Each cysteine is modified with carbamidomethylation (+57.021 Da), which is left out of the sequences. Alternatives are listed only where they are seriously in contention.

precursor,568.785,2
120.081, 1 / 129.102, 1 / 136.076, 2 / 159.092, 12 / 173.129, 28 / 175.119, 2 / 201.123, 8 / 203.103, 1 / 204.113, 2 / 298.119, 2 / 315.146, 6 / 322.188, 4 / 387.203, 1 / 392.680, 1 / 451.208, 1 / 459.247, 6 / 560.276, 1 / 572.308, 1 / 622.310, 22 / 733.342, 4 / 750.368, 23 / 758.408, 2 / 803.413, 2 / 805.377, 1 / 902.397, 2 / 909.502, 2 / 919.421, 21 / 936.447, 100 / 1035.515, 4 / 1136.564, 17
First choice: TVWQYHFR (99%)
Modified residues: none
Chemical formula: C55H73N15O12
Calculated mass: 1135.5563 Da
Protein: Tyrosine-protein phosphatase non-receptor type 11 (PTPN11, Q06124)
Protein positions: 414-421
Measured neutral mass: 1135.555 Da
Interpreted peaks:
| m/z | ion |
|---|---|
| 120.081 | imm. F |
| 136.076 | imm. Y |
| 159.092 | imm. W |
| 173.129 | a2 |
| 175.119 | y1 |
| 201.123 | b2 |
| 315.146 | internal WQ |
| 322.188 | y2 |
| 387.203 | b3 |
| 459.247 | y3 |
| 560.276 | p-NH3++ |
| 622.310 | y4 |
| 733.342 | y5-NH3 |
| 750.368 | y5 |
| 919.421 | y6-NH3 |
| 936.447 | y6 |
| 1035.515 | y7 |
| 1136.564 | p |

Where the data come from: The biological source of the sample is Homo sapiens. Protease for the digest: trypsin. These spectra were measured on Orbitrap Fusion Lumos. Where isotope peaks gave a fragment's charge, it was converted to its singly charged m/z.